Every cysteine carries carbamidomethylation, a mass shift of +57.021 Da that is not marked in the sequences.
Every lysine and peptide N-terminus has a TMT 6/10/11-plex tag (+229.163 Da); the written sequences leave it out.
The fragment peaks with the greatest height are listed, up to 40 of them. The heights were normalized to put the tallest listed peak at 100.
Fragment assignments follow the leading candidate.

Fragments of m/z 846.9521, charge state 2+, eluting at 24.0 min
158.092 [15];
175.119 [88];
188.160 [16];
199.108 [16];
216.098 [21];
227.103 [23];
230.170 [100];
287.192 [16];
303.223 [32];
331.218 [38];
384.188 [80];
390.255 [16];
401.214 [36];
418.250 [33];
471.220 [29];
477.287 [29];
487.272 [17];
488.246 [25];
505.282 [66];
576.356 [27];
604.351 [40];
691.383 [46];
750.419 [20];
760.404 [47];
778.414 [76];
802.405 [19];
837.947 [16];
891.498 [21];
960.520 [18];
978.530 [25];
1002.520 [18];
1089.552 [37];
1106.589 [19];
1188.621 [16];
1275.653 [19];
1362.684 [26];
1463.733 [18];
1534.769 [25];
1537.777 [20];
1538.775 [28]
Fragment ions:
- cleaved tag, 230.170
- y(1), 175.119
- y(3)-17, 384.188
- b(6), 778.414
- b(3), 505.282
- b(6)-18, 760.404
- b(5), 691.383
- b(4), 604.351
- b(1), 331.218
- y(10), 1089.552
- y(3), 401.214
- b(2), 418.250
- a(1), 303.223
- a(3), 477.287
- y(4)-17, 471.220
- a(4), 576.356
- y(13), 1362.684
- b(8), 978.530
- y(4), 488.246
- int PE, 227.103
- int SQ, 216.098
- b(7), 891.498
- a(6), 750.419
- y(12), 1275.653
- y(7), 802.405
- b(9), 1106.589
- y(9), 1002.520
- b(8)-18, 960.520
- b(3)-18, 487.272
- a(2), 390.255
- prec-18^2+, 837.947
- y(11), 1188.621
- int PE-28, 199.108
- y(1)-17, 158.092
Proposed peptide: TSSVSSISQVSPER 0.99
Modified residues: only the fixed ones | Formula: C67[13C]4H122N19[15N]O27 | Calculated monoisotopic mass: 1691.8893 Da | Mass error: +0.2 ppm | Intensity explained: 90% | From protein: Phosphatidylinositol 4-kinase alpha (Pi4ka, O08662) | Measured neutral mass: 1691.890 Da | Order taken from the database: P12-E13

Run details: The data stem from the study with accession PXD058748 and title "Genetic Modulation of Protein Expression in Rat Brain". Sample organism: Rattus norvegicus. Recorded for this sample: material: whole brain. The digest was prepared with trypsin. MS2 spectra: HCD, acquired on Orbitrap Fusion.